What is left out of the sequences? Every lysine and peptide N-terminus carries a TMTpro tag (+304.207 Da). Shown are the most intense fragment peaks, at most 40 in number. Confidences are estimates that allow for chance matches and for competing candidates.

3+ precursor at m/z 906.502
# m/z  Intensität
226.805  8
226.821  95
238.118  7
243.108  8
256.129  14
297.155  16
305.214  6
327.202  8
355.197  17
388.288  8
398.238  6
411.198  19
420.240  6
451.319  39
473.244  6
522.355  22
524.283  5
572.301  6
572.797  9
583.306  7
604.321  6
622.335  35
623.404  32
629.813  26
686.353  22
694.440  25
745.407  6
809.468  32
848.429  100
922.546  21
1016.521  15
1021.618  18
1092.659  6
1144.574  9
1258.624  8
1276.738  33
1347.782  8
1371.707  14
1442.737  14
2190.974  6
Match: DTTPQPAQNIAPSAVIDATAK - firm, 99%
Mods: only the fixed ones; Calculated mass: 2716.4893 Da; Backbone bonds with an ion: 12 of 20; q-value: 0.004; Observed mass: 2716.484 Da; Residues whose order the peaks leave open: P4-I10, P12-S13
Fragment ions:
int APS-18: 238.12
int APS: 256.13
int QPA: 297.16
cleaved tag: 305.21
int PSAV: 355.20
int PAQN: 411.20
b1: 420.24
y1: 451.32
y2: 522.36
int PAQNI: 524.28
int PSAVID: 583.31
b3-18: 604.32
b3: 622.34
y3: 623.40
y4: 694.44
y5: 809.47
y6: 922.55
y7: 1021.62
y8: 1092.66
y10: 1276.74
y11: 1347.78

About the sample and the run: Protease for the digest: trypsin. MS used: Orbitrap Fusion Lumos.